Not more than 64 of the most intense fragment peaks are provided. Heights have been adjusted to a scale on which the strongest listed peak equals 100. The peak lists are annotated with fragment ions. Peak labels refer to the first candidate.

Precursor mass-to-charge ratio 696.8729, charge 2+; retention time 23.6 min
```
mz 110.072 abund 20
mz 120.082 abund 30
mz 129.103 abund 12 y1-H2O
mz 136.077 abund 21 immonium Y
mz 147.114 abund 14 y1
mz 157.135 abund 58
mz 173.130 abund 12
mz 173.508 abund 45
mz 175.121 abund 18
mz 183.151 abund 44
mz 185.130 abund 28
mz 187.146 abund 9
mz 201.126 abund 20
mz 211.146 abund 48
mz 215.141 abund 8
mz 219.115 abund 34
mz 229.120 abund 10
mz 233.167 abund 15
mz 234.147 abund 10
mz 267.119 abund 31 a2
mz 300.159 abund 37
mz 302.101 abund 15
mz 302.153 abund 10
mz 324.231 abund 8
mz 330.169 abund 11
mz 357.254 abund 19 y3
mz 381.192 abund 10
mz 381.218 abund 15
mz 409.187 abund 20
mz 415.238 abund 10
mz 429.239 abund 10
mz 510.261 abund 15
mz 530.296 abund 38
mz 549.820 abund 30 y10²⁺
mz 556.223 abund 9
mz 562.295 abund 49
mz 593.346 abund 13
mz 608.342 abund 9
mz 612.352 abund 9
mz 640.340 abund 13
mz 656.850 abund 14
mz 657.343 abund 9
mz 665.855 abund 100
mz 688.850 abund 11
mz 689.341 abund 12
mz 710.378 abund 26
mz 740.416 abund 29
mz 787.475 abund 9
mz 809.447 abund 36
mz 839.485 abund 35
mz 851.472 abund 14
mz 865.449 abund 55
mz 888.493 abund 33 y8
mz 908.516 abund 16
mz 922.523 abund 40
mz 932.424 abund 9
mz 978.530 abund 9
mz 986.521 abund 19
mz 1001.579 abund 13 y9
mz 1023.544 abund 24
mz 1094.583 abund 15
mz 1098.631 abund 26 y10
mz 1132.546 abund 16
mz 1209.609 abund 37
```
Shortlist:
1) YMPLGTEIMPLK	90%
Mods: none; Theoretical neutral mass: 1391.7193 Da; Precursor error: +8.6 ppm; Explained intensity: 14%; Backbone bonds with an ion: 5 of 11; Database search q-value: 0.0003; Protein: Uncharacterized protein YER152C (YER152C, P10356); Protein positions: 348-359; Species: Saccharomyces cerevisiae; Precursor neutral mass: 1391.731 Da; Stretches of unproven order: Y1-M2, G5-M9, P10-L11

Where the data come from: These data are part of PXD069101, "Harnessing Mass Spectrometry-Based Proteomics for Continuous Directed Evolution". The sample was taken from Saccharomyces cerevisiae. Yeast OrthoRep populations carrying the Arabidopsis methionine synthases AtMS1 or AtMS2 were continuously evolved under rising selenomethionine in methionine-free medium. Label-free untargeted proteomics compared evolved with unevolved (starter) populations of each enzyme to assess target enzyme abundance and host methionine metabolic adaptation. Recorded for this sample: method: nano C18 LC, Orbitrap Fusion DDA, label-free. The protease used was trypsin. Fragmentation = HCD.